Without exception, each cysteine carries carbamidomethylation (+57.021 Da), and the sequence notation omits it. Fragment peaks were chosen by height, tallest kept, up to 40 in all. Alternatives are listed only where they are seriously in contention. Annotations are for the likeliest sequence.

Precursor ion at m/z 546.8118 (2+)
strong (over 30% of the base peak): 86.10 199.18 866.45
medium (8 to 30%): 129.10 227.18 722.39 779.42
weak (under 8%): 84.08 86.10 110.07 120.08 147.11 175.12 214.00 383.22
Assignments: 175.12 is y(1), 383.22 is y(3), 722.39 is y(6), 779.42 is y(7), 866.45 is y(8), 227.18 is b(2), 199.18 is a(2), 86.10 is imm L/I, 110.07 is imm H
Peptide call: IISGPEIHAR [99%]
Mods: none
Elemental formula: C48H81N15O14
Theoretical neutral mass: 1091.6087 Da
Backbone bonds with an ion: 5 of 9
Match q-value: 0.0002

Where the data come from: The sample is from Microbacterium sp. Recorded for this sample: strain: HG3. The proteins had been digested by trypsin. Data were collected on Q Exactive HF.